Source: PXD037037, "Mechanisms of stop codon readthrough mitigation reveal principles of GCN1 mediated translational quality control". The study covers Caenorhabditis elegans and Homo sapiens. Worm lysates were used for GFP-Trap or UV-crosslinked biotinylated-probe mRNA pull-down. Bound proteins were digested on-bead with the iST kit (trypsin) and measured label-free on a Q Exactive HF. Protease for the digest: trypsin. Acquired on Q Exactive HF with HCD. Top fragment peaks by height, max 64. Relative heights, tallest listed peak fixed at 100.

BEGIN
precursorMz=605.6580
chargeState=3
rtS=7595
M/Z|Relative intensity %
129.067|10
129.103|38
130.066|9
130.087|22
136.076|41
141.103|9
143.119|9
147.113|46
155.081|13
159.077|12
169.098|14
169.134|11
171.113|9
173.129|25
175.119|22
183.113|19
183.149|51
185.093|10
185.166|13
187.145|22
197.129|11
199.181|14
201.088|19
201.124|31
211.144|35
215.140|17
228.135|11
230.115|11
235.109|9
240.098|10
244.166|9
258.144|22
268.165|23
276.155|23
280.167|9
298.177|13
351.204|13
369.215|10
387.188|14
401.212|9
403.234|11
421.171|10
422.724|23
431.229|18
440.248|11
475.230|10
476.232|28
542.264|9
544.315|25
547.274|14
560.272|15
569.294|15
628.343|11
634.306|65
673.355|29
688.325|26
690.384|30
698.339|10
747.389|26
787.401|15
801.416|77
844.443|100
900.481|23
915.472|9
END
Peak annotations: 147.113 [y1+ +K]; 276.155 [y2+ +E]; 476.232 [y4+ +AE]; 547.274 [y5+ +A]; 634.306 [y6+ +S]; 747.389 [y7+ +L]; 844.443 [y8+ +P]; 422.724 [y8++]; 915.472 [y9+ +A]; 211.144 [b2+ +IP]; 268.165 [b3+ +G]; 544.315 [b5+ +LY]; 673.355 [b6+ +E]; 801.416 [b7+ +Q]; 900.481 [b8+ +V]; 129.103 [y1-H2O+]; 130.087 [y1-NH3+]; 258.144 [y2-H2O+]; 130.066 [y2-NH3++]; 387.188 [y3-H2O+]; 183.149 [a2+]; 141.103 [int. AP-CO]; 143.119 [int. GL-CO]; 155.081 [int. PG]; 159.077 [int. SA]; 169.098 [int. AP]; 171.113 [int. GL]; 173.129 [int. LS-CO]; 183.113 [int. LS-H2O]; 201.088 [int. AE]; 201.124 [int. LS]; 228.135 [int. QV]; 230.115 [int. SAA]; 280.167 [int. PLS-H2O]; 298.177 [int. PLS]; 369.215 [int. APLS]; 421.171 [int. YEQ]; 431.229 [int. PGLY]; 440.248 [int. PLSAA]; 560.272 [int. PGLYE]; 569.294 [int. PLSAAE]; 688.325 [int. PGLYEQ]; 136.076 [Imm-Y]
Candidates, best first:
#1 IPGLYEQVAPLSAAEEK [98%]
Molecular formula: C82H131N19O27; Calculated monoisotopic mass: 1813.9462 Da; Mass error: +3.3 ppm; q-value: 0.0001; Organism: Caenorhabditis elegans; Neutral mass: 1813.952 Da; Order not fixed by the main ion series: I1-P2, L4-Y5, A14-E15